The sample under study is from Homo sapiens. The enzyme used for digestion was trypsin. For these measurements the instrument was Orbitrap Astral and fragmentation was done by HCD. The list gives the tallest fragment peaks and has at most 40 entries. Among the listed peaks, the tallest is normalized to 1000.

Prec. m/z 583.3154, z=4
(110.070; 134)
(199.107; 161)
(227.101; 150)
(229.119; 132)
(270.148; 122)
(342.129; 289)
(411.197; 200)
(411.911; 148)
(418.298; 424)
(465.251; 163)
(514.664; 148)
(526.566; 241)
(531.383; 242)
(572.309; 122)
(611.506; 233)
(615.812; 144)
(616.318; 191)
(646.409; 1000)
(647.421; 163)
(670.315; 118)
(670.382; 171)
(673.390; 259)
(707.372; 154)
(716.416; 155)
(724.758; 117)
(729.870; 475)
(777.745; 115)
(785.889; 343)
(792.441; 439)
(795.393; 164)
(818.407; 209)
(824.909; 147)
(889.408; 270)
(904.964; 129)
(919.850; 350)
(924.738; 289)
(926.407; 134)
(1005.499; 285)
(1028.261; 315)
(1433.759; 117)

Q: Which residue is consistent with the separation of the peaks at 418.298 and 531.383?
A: Gap of 113.085 observed, consistent with residue mass 113.084 for leucine or isoleucine (L/I).

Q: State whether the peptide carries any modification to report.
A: Yes, the peptide carries a TMTpro tag on the N-terminus and a TMTpro tag on K15.

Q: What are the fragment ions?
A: 792.441 -> y4 | 465.251 -> y5^2 | 572.309 -> y7^2 | 615.812 -> y8^2 | 729.870 -> y10^2 | 418.298 -> b1 | 531.383 -> b2 | 646.409 -> b3 | 785.889 -> y11-NH3^2 | 342.129 -> internal-DPE | 110.070 -> H immonium | 616.318 -> y8^2+i

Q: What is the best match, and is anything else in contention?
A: [TMTpro]-LLDPEDISVDHPDEK[TMTpro]
Match confidence: 99%

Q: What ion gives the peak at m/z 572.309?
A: The peak at m/z 572.309 is assigned to y7^2, which represents the last 7 residues (VDHPDEK), charge 2+.

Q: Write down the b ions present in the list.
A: b1, b2 and b3.

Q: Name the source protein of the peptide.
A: Spectrin beta chain, non-erythrocytic 1 (SPTBN1, Q01082), residues 250 to 264.

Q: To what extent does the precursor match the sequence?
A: The theoretical m/z is 583.3147, which gives an error of +1.1 ppm.